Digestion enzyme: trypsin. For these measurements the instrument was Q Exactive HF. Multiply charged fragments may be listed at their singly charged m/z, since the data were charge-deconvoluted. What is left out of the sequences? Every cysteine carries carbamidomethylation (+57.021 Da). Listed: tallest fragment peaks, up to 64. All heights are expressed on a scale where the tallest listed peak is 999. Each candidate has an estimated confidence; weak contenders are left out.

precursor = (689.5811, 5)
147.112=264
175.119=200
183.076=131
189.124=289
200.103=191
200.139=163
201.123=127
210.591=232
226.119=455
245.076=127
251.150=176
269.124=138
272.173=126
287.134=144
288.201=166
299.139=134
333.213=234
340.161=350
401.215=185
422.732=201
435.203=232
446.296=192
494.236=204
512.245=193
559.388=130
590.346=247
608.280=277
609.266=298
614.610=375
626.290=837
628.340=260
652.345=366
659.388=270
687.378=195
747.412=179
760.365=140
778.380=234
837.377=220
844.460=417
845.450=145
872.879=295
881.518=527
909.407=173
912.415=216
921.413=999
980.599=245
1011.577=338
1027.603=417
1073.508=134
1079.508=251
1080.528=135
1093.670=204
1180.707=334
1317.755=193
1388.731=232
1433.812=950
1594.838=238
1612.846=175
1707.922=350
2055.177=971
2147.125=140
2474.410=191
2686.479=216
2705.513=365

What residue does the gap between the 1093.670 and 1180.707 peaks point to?
A residue mass of 87.032, that of serine (S), matches the observed gap of 87.037.

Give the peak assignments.
  147.11 y1
  183.08 b2-NH3
  200.10 b2
  269.12 b3-H2O
  287.13 b3
  333.21 y3
  340.16 int(PQN)
  446.30 y4
  494.24 b5-H2O
  512.25 b5
  559.39 y5
  608.28 b6-H2O
  609.27 b6-NH3
  626.29 b6
  659.39 y12++
  778.38 b8-H2O
  881.52 y8
  980.60 y9
  1027.60 y19++
  1093.67 y10
  1180.71 y11
  1317.76 y12
  2474.41 y23
  2705.51 y26

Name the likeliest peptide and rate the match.
QASPQNLGSSGLLHPQTSPLLHSLVGQHILSVK (0.99)